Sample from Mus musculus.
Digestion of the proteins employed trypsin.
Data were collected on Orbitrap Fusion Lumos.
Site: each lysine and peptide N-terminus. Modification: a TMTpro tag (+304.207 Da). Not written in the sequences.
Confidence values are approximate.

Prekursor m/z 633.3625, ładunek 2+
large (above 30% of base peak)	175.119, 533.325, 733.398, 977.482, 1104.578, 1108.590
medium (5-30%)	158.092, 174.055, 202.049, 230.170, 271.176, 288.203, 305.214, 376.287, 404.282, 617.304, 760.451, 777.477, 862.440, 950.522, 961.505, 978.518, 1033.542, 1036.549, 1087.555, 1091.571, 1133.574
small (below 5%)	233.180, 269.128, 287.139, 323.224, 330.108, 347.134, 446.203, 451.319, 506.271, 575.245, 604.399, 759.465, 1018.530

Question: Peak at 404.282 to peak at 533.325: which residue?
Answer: Observed difference: 129.043. Matching residue: glutamate (E). Residue mass: 129.043.

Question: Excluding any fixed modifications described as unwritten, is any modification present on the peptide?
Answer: Yes. To be listed: dioxidation on W5.

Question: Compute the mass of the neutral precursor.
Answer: Using (m/z − 1.00728) × 2, the mass is 1264.710 Da.

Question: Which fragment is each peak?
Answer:
ion	m/z
y1 +R	175.119
y2 +L	288.203
y3 +W[Dioxidation]	506.271
y5 +VQ	733.398
y6 +E	862.440
b1 +V	404.282
b2 +E	533.325
b4 +VQ	760.451
b5 +W[Dioxidation]	978.518
y1-NH3	158.092
y2-NH3	271.176
y4-NH3	617.304
a1	376.287
a3	604.399
a5	950.522
VQW[Dioxidation] internal	446.203
EVQW[Dioxidation] internal	575.245
intact tag	305.214

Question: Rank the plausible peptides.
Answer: VEVQW[Dioxidation]LR (probable, 90%)

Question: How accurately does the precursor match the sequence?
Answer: The calculated value is m/z 633.3623, and the resulting error is +0.3 ppm.

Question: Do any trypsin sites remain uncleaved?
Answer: It has none.